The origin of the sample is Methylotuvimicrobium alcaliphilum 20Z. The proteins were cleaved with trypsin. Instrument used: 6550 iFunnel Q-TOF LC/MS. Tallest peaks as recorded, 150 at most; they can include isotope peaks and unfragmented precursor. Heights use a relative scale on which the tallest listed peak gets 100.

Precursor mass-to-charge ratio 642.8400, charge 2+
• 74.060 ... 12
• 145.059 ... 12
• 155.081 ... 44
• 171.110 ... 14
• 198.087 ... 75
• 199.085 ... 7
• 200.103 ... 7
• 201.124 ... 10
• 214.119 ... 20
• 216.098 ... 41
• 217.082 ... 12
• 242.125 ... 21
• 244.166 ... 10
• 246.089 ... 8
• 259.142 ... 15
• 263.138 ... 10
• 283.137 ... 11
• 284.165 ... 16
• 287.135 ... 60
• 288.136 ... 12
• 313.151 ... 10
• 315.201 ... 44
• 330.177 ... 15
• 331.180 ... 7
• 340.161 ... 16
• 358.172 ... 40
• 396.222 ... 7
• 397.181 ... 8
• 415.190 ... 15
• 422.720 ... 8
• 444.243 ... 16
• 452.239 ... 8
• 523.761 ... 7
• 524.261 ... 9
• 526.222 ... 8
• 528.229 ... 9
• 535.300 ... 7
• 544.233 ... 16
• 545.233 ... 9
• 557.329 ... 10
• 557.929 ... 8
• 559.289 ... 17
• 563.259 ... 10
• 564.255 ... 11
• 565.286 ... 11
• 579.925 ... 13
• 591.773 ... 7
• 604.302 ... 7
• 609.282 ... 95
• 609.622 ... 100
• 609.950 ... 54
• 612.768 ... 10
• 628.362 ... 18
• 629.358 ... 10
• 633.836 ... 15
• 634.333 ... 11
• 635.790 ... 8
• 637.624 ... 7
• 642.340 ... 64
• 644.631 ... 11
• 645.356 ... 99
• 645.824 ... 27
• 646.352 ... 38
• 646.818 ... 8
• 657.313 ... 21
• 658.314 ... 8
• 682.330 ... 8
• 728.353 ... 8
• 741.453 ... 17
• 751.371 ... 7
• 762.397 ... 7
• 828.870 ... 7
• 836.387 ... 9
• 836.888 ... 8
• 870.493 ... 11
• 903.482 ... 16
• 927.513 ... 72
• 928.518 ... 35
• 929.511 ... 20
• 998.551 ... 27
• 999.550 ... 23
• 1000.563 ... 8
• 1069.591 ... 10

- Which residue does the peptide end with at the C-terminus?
  Lysine [K].

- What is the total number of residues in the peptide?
  Peptide length = 14 residues.

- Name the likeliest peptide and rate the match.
  1. GSAAAGEIAIEAPK	firm, 99%

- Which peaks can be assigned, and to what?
  244.17 y2 +PK, 315.20 y3 +A, 444.24 y4 +E, 557.33 y5 +I, 628.36 y6 +A, 741.45 y7 +I, 870.49 y8 +E, 927.51 y9 +G, 998.55 y10 +A, 1069.59 y11 +A, 535.30 y11++, 145.06 b2 +GS, 216.10 b3 +A, 287.14 b4 +A, 358.17 b5 +A, 415.19 b6 +G, 544.23 b7 +E, 657.31 b8 +I, 728.35 b9 +A, 198.09 b3-H2O, 340.16 b5-H2O, 397.18 b6-H2O, 526.22 b7-H2O, 259.14 a4, 330.18 a5, 633.84 parent-H2O++, 200.10 int(AAG), 214.12 int(AAA), 288.14 b4 isotope, 331.18 a5 isotope, 545.23 b7 isotope, 634.33 parent-H2O++ isotope, 658.31 b8 isotope, 928.52 y9 isotope, 999.55 y10 isotope